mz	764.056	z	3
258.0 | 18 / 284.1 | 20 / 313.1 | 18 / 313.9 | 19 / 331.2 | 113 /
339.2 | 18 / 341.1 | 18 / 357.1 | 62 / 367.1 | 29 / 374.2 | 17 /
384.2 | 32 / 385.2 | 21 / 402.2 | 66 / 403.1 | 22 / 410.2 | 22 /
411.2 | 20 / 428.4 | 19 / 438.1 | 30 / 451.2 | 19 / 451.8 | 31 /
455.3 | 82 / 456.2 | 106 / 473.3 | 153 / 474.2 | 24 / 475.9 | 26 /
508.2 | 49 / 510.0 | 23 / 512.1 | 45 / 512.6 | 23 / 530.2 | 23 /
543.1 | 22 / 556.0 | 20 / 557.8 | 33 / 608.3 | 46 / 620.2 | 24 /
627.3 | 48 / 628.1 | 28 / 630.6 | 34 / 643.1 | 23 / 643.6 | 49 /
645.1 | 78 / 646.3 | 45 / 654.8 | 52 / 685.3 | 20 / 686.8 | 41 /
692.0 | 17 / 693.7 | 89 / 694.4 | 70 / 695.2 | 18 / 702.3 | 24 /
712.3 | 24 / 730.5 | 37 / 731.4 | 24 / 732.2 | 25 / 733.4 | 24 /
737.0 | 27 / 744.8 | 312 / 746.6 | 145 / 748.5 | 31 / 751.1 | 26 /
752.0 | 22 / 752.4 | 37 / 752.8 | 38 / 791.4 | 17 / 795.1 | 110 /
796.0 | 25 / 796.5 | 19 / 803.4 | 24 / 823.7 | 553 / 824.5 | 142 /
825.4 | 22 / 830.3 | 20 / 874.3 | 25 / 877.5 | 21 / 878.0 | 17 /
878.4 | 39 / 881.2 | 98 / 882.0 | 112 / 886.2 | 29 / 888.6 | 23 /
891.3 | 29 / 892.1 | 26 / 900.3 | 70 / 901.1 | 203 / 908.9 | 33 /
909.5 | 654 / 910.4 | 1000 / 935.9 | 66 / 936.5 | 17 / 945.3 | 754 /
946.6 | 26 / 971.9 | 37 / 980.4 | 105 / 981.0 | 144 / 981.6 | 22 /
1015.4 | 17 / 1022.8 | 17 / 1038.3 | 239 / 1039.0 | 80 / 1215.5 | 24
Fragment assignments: {"y10++": 643.6, "y12++": 744.8, "y13++": 795.1, "y14++": 823.7, "y15++": 881.2, "y16++": 909.5, "y17++": 945.3, "y18++": 981.0, "y19++": 1038.3, "b3": 331.2, "b4": 402.2, "b5": 473.3, "b6": 530.2, "b8": 702.3, "b9": 803.4, "b4-H2O": 384.2, "b5-H2O": 455.3, "b5-NH3": 456.2, "b7-H2O": 627.3, "y11++ or y4": 693.7, "b4 isotope": 403.1, "b5 isotope": 474.2}
Best candidate: TNDAAGDGTTTATVLAHAM[Oxidation]VK[TMT6plex]
How sure: fairly confident, 95%
Close rivals: none close
Modifications: oxidation on M19 and a TMT 6/10/11-plex tag on K21
Elemental formula: C92[13C]4H161N26[15N]O35S
Monoisotopic mass: 2289.1474 Da
Bonds covered: 9 of 20
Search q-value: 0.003
Measured neutral mass: 2289.146 Da
Residues the ladder does not order: T1-N2, A12-K21

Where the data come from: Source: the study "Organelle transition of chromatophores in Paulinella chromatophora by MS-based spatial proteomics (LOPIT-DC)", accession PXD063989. Taxon: Paulinella chromatophora. Spatial proteomics (LOPIT-DC) of the amoeba Paulinella chromatophora to map protein localisation, including the recently acquired photosynthetic chromatophore organelle. Four independent cultures were lysed and fractionated by differential ultracentrifugation into 10 fractions plus whole cell lysate, which were TMT-labelled and pooled per replicate. Sample details: material: cells; channels: 10 differential centrifugation fractions plus whole cell lysate. Enzyme used for proteolysis: trypsin. The measurements used Orbitrap Fusion Lumos as the mass spectrometer and CID for fragmentation. Fragment m/z values are accurate only to about 0.5.